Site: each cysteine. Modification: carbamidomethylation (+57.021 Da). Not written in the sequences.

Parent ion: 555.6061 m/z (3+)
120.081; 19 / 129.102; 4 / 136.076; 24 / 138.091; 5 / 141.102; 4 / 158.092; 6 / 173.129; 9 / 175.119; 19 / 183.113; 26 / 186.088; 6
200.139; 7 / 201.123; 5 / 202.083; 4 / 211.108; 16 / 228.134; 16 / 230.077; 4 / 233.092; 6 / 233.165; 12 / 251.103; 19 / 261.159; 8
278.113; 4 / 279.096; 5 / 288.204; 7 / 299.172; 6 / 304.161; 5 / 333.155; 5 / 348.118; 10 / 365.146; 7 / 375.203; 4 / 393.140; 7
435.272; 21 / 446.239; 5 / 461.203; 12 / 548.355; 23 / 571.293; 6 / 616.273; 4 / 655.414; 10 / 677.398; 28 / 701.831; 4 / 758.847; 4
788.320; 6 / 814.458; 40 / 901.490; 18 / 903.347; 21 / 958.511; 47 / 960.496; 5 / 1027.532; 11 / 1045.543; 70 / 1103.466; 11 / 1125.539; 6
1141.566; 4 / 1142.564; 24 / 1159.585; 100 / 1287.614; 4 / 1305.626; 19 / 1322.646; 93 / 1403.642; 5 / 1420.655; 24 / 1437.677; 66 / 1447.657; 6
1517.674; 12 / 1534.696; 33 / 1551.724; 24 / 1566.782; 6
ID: LNN[+0.9840]YNSGSHEIFLR
Confidence in the match: 0.95
Alternatives: nothing close
Modified residues: deamidation on N3; Error: +0.6 ppm; Bonds covered: 13 of 13; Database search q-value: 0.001; Order taken from the database: none
Fragment annotation: 175.119 [y1], 288.204 [y2], 435.272 [y3], 548.355 [y4], 677.398 [y5], 814.458 [y6], 901.490 [y7], 958.511 [y8], 1045.543 [y9], 1159.585 [y10], 1322.646 [y11], 1437.677 [y12], 1551.724 [y13], 228.134 [b2], 158.092 [y1-NH3], 1027.532 [y9-H2O], 1141.566 [y10-H2O], 1142.564 [y10-NH3], 571.293 [y10-H2O++], 1305.626 [y11-NH3], 1420.655 [y12-NH3], 1534.696 [y13-NH3], 211.108 [b2-NH3], 200.139 [a2], 202.083 [NS internal], 230.077 [NN[+0.9840] internal], 233.165 [IF-CO internal], 251.103 [N[+0.9840]Y-CO internal], 261.159 [IF internal], 278.113 [YN internal], 279.096 [N[+0.9840]Y internal], 365.146 [YNS internal], 393.140 [NN[+0.9840]Y internal], 120.081 [immonium F], 136.076 [immonium Y]

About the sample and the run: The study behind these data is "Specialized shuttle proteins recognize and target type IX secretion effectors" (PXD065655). The sample material stems from Flavobacterium johnsoniae. Recorded for this sample: strain: CJ1827 (streptomycin-resistant derivative of ATCC 17061); material: cell lysate; medium: Casitone Yeast Extract (CYE); extract: anti-GFP co-immunoprecipitation after DSSO cross-linking. Digestion enzyme: trypsin. Tandem mass spectra were obtained on Q Exactive Plus. Multiply charged fragments may be listed at their singly charged m/z, since the data were charge-deconvoluted.